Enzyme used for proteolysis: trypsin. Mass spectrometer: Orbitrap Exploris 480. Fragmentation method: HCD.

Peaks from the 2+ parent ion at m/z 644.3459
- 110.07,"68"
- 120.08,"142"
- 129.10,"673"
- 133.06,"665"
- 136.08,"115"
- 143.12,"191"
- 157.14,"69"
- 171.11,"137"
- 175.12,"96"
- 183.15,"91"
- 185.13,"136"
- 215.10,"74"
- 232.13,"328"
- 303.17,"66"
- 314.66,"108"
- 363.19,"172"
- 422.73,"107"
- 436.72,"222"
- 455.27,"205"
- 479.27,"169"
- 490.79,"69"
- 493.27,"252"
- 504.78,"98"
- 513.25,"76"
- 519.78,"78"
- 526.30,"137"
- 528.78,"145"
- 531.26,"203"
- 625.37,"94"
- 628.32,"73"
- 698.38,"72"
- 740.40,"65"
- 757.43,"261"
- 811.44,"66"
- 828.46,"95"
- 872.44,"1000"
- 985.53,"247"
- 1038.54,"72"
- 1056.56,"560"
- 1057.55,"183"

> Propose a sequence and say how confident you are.
SSKPMPPFIAVN - 0.99

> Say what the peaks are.
120.08 is immonium F, 133.06 is y1, 143.12 is internal AV-CO, 157.14 is internal IA-CO, 171.11 is internal AV, 185.13 is internal IA, 215.10 is y2-NH3, 232.13 is y2, 303.17 is b3, 314.66 is b6^2, 363.19 is b7^2, 436.72 is b8^2, 455.27 is internal PPFI, 493.27 is b9^2, 513.25 is b5-H2O, 519.78 is b10-H2O^2, 526.30 is internal PPFIA, 528.78 is b10^2, 531.26 is b5, 625.37 is internal PPFIAV, 628.32 is b6, 740.40 is y7-NH3, 757.43 is y7, 872.44 is b8, 985.53 is b9, 1038.54 is b10-H2O, 1056.56 is b10

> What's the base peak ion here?
At m/z 872.44: b8, corresponding to the first 8 residues (SSKPMPPF), charge 1+.